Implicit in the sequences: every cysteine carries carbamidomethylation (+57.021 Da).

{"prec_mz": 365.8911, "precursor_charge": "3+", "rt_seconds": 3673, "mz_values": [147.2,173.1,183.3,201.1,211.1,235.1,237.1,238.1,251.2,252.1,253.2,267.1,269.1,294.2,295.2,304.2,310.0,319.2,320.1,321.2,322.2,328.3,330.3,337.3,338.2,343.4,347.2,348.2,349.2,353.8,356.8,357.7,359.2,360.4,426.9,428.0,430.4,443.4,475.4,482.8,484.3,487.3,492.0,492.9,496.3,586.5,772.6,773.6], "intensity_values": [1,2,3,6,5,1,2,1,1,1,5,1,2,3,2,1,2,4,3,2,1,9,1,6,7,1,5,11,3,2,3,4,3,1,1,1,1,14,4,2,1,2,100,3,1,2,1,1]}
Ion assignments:
183.3 a2
211.1 b2
328.3 y8 3+
359.2 y3
443.4 y7 2+
475.4 b8 2+
492.0 y8 2+
Candidate peptides:
- LPLWVKPDK (confidence 0.99)
Mods: none; Formula: C54H86N12O12; Calculated monoisotopic mass: 1094.6488 Da; Error: +2.4 ppm; Backbone bonds with an ion: 4 of 8

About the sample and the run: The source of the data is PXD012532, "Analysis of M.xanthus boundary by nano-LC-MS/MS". This sample is of Myxococcus xanthus DK 1622 origin. The sample: strain: DK1622; material: colony cells from interaction zone; medium: CTT agar (1.5%); pairing: wild type with wild type (non-boundary); genotype: wild type. Protein cleavage by trypsin. The instrument was LTQ Orbitrap Velos, and the fragmentation method was CID. Low-resolution MS/MS; allow 0.5 m/z on fragment masses.